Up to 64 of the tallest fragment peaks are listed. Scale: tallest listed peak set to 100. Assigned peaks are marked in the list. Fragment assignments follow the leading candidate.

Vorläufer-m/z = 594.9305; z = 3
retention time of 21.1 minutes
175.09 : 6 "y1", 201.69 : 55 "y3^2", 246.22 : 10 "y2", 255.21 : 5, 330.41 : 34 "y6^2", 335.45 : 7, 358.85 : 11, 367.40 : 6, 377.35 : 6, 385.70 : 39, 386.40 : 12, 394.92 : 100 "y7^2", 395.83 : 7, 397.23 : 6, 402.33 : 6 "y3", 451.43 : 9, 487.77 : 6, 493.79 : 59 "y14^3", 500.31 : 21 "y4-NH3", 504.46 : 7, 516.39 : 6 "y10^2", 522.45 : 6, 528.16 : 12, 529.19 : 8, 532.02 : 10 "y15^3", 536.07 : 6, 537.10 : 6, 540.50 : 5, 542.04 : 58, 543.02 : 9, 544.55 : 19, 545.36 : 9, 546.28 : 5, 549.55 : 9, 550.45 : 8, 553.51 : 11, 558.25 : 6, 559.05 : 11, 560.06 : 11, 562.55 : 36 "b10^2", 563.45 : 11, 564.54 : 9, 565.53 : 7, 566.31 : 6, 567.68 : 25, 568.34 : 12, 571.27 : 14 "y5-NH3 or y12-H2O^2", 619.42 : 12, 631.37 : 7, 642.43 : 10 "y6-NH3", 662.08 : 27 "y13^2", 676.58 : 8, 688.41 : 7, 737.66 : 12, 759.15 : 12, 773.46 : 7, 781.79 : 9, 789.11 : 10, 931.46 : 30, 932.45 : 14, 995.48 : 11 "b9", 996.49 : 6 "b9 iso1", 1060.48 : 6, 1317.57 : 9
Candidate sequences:
1. (ac)-M(ox)DRYAGAGDEAADRAR (prob. 99%)
Modifications: acetylation on the N-terminus and oxidation on M1
Calculated mass: 1781.7751 Da
Precursor error: -3.0 ppm
Explained intensity: 44%
Bond coverage: 9 of 15
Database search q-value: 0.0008
Order taken from the database: Y4-G6, A7-D9, A11-D13

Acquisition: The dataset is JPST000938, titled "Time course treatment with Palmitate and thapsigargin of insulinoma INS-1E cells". The biological source of the sample is Rattus rattus. The proteins were cleaved with trypsin. MS instrument: LTQ Orbitrap Velos | fragmentation: CID. MS2 resolution: low (0.5 m/z tolerance).